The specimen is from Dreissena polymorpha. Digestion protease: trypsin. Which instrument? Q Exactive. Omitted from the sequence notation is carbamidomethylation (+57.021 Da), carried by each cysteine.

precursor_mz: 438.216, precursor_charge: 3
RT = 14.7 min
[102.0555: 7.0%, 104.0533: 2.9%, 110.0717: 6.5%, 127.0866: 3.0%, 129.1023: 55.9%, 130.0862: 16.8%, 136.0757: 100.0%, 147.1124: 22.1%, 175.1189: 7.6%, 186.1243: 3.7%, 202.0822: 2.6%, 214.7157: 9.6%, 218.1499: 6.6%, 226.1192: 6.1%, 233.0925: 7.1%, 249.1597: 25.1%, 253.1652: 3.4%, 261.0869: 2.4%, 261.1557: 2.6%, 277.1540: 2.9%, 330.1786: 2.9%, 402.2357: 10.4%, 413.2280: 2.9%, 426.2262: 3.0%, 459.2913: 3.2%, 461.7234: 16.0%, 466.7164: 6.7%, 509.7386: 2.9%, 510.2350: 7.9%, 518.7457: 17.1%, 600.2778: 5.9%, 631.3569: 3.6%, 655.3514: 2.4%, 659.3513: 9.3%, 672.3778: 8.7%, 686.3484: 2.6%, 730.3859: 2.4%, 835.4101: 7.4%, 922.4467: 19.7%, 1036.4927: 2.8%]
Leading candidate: LYNSM(diox)NRPGTK 90%
Cleavages seen: 7 of 10 | Protein: Annexin (DPMN_098065, A0A9D4R6A9) | Species: Dreissena polymorpha | Measured neutral mass: 1311.626 Da | Residues the ladder does not order: N6-R7, P8-T10
Matched peaks: y_1 at 147.1124; y_4 at 402.2357; y_6 at 672.3778; y_7 at 835.4101; y_8 at 922.4467; y_8^2 at 461.7234; y_9 at 1036.4927; y_9^2 at 518.7457; y_10^2 at 600.2778; b_2 at 277.1540; y_1-H2O at 129.1023; y_1-NH3 at 130.0862; y_6-NH3 at 655.3514; y_9-H2O^2 at 509.7386; y_9-NH3^2 at 510.2350; a_2 at 249.1597; int(NS) at 202.0822; M immonium at 104.0533; Y immonium at 136.0757